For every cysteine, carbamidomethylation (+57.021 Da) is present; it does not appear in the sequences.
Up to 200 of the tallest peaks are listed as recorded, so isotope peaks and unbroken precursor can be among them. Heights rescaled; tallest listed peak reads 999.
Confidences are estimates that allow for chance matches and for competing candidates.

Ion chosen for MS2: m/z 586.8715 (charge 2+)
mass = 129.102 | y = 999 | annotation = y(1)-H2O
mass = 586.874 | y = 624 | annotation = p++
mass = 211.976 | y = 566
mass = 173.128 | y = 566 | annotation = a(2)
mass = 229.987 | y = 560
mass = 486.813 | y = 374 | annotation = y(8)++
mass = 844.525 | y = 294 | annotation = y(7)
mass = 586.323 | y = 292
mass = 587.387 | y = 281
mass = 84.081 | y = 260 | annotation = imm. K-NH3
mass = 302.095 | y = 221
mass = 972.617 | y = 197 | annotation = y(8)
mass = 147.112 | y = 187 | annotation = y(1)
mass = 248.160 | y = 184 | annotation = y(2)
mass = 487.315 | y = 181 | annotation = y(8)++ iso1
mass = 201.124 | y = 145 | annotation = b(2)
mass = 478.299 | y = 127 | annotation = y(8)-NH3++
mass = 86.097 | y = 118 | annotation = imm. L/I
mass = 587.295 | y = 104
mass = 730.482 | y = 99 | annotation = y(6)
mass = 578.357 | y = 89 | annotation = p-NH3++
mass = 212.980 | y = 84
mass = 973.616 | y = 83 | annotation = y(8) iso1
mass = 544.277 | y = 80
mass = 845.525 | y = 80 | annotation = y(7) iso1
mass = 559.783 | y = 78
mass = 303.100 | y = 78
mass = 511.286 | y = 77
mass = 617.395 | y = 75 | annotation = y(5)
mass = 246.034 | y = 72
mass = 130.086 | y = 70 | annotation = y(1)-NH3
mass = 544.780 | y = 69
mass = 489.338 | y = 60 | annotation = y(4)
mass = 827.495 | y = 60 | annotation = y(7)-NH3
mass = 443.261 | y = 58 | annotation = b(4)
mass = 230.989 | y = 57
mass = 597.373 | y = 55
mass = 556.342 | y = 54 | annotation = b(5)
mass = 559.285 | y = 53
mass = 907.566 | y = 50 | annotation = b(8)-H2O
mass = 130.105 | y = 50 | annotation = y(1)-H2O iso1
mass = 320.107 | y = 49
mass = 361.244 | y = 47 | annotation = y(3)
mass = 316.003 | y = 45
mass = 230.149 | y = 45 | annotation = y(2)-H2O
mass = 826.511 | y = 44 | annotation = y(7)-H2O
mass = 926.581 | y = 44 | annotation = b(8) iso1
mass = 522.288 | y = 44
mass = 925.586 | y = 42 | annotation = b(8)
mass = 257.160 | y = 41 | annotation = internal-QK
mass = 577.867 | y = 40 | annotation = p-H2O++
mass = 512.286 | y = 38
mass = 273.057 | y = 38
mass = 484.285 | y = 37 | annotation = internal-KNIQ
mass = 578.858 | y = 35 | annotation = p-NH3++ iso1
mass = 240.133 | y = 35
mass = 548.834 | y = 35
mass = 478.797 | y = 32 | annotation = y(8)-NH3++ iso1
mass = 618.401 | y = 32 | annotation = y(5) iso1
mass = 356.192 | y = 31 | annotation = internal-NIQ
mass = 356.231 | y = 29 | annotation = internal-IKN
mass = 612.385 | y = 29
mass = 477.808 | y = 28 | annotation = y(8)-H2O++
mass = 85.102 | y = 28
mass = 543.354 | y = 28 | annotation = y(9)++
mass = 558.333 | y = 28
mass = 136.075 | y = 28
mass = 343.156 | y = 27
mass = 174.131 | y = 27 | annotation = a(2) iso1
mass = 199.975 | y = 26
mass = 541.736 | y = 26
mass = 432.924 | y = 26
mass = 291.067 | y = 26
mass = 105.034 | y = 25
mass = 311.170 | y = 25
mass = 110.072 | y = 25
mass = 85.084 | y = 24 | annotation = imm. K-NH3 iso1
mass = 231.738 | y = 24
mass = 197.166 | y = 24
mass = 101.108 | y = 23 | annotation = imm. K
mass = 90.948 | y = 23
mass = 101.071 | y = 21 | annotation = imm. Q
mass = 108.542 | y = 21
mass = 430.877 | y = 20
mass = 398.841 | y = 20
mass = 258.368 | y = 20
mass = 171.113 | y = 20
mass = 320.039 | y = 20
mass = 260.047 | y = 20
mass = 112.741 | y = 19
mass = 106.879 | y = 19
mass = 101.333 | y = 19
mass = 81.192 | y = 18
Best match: SIKNIQKITK 99%
Modifications: none | Theoretical neutral mass: 1171.7289 Da | Precursor mass error: -0.3 ppm | Intensity explained: 61% | Bond coverage: 9 of 9 | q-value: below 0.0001 | Measured neutral mass: 1171.728 Da | Order not fixed by the main ion series: none

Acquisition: Species in the dataset: Homo sapiens and Mus musculus. The proteins were cleaved with trypsin. The mass spectrometer was Q Exactive.